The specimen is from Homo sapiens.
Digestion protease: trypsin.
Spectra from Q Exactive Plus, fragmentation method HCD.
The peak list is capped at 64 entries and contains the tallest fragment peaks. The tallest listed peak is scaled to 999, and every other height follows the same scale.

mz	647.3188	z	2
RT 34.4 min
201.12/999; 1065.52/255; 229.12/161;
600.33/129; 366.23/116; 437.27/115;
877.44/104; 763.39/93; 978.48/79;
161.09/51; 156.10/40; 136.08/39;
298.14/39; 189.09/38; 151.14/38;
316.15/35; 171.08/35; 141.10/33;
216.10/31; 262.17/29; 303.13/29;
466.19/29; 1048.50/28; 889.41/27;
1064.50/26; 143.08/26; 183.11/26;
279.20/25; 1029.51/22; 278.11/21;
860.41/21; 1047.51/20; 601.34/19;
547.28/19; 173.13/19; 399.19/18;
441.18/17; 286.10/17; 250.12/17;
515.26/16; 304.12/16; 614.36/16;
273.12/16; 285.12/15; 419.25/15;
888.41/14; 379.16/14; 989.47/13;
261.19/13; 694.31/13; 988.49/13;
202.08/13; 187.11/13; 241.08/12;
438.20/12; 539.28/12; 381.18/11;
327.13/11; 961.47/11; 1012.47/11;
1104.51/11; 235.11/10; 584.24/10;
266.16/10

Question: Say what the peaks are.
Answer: 151.14 is y1; 279.20 is y2; 366.23 is y3; 437.27 is y4; 600.33 is y5; 763.39 is y6; 877.44 is y7; 978.48 is y8; 1065.52 is y9; 229.12 is b2; 316.15 is b3; 694.31 is b6; 261.19 is y2-H2O; 262.17 is y2-NH3; 419.25 is y4-H2O; 860.41 is y7-NH3; 1047.51 is y9-H2O; 1048.50 is y9-NH3; 298.14 is b3-H2O; 399.19 is b4-H2O; 201.12 is a2; 161.09 is int. ST-CO; 171.08 is int. ST-H2O; 189.09 is int. ST; 216.10 is int. TN; 235.11 is int. YA; 250.12 is int. NY-CO; 278.11 is int. NY; 285.12 is int. STN-H2O; 303.13 is int. STN; 327.13 is int. YY; 379.16 is int. TNY; 441.18 is int. NYY; 466.19 is int. STNY; 136.08 is immonium Y

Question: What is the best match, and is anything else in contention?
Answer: DISTNYYASQK(+4)
Estimated confidence: 0.99

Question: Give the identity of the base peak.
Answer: At m/z 201.12: a2, corresponding to the first 2 residues (DI), charge 1+, minus CO.

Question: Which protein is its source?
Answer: Endoplasmin (HSP90B1, P14625), residues 672 to 682.

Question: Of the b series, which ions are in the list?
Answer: b2, b3 and b6.